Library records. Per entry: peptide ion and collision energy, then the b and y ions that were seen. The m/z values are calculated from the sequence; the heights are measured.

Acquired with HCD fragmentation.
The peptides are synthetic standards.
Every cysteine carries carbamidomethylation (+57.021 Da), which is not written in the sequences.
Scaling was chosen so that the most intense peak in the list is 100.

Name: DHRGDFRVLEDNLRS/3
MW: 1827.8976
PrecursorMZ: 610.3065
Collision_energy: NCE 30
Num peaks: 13
106.050 2 y1
442.710 2 b7++
466.216 20 b4
489.278 9 y4
604.305 16 y5
613.307 7 b10++
624.838 100 y10++
670.821 7 b11++
710.863 4 y12++
727.842 4 b12++
733.348 2 y6
846.432 2 y7
945.500 2 y8

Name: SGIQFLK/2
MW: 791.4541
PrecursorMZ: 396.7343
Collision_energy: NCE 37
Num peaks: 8
145.061 36 b2
147.113 100 y1
260.197 67 y2
386.203 1 b4
407.265 46 y3
535.324 31 y4
648.408 10 y5
705.429 14 y6

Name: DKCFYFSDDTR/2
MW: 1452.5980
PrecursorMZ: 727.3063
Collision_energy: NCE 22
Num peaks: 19
175.119 3 y1
244.129 34 b2
276.167 100 y2
391.194 10 y3
404.160 28 b3
506.221 5 y4
551.228 21 b4
593.253 23 y5
605.745 8 y9++
669.793 37 y10++
714.292 20 b5
740.321 43 y6
861.360 12 b6
903.384 40 y7
948.392 2 b7
1050.453 41 y8
1063.419 8 b8
1178.446 51 b9
1210.483 56 y9

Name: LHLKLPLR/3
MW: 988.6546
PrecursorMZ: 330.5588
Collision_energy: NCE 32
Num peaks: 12
175.119 46 y1
193.132 22 y3++
246.668 9 b4++
251.150 84 b2
288.203 34 y2
364.234 25 b3
385.256 100 y3
438.793 2 y7++
492.329 4 b4
498.340 18 y4
626.435 19 y5
739.519 10 y6

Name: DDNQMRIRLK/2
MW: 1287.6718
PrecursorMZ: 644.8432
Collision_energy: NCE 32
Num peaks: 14
147.113 8 y1
231.061 4 b2
260.197 13 y2
345.104 3 b3
416.298 4 y3
472.795 2 y7++
473.163 3 b4
515.248 19 b8++
529.382 4 y4
529.816 100 y8++
571.790 6 b9++
587.330 61 y9++
760.304 3 b6
1029.489 3 b8

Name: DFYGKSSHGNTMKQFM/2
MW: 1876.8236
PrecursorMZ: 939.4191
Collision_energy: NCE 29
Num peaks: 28
150.058 17 y1
263.103 24 b2
297.127 7 y2
425.185 14 y3
426.166 7 b3
483.187 7 b4
553.280 24 y4
597.762 7 b11++
611.282 3 b5
684.321 7 y5
698.314 14 b6
726.840 17 y13++
727.330 31 b13++
785.346 10 b7
791.359 100 b14++
808.371 21 y14++
864.894 72 b15++
881.906 21 y15++
922.405 21 b8
956.433 10 y8
979.427 3 b9
1093.492 17 y9
1180.524 7 y10
1194.517 7 b11
1267.556 14 y11
1325.558 14 b12
1452.672 3 y13
1453.653 10 b13

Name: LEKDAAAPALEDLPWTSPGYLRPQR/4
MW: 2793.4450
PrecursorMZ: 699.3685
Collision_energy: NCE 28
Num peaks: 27
243.134 2 b2
398.714 2 b8++
400.230 1 y3
434.232 3 b9++
486.593 18 y12+++
490.774 2 b10++
493.780 2 y8++
524.288 1 y13+++
537.296 4 y9++
555.295 1 b11++
557.293 1 b5
587.820 10 y10++
612.809 5 b12++
628.330 3 b6
680.860 11 y11++
699.367 22 b7
729.386 100 y12++
785.928 8 y13++
796.420 1 b8
843.442 10 y14++
867.457 8 b9
907.963 8 y15++
964.505 3 y16++
980.541 2 b10
1000.023 1 y17++
1224.611 5 b12
1337.695 3 b13

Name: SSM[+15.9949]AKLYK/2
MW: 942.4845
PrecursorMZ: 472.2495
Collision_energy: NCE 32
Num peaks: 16
147.113 100 y1
175.071 47 b2
310.176 50 y2
311.700 2 y5++
322.107 17 b3
385.217 51 y6++
393.144 16 b4
423.260 36 y3
428.733 75 y7++
521.239 9 b5
551.355 24 y4
622.392 79 y5
634.323 32 b6
769.428 44 y6
797.386 17 b7
856.460 6 y7

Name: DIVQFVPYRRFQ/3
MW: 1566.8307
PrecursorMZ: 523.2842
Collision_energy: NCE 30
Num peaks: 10
147.076 4 y1
229.118 20 b2
328.187 2 b3
433.735 5 y6++
483.269 6 y7++
556.804 40 y8++
603.314 1 b5
606.347 3 y4
620.833 67 y9++
670.367 100 y10++

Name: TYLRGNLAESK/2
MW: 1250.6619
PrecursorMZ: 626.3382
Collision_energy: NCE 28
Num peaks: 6
147.113 29 y1
234.145 100 y2
818.452 14 b7
889.489 29 b8
1018.532 100 b9
1105.564 29 b10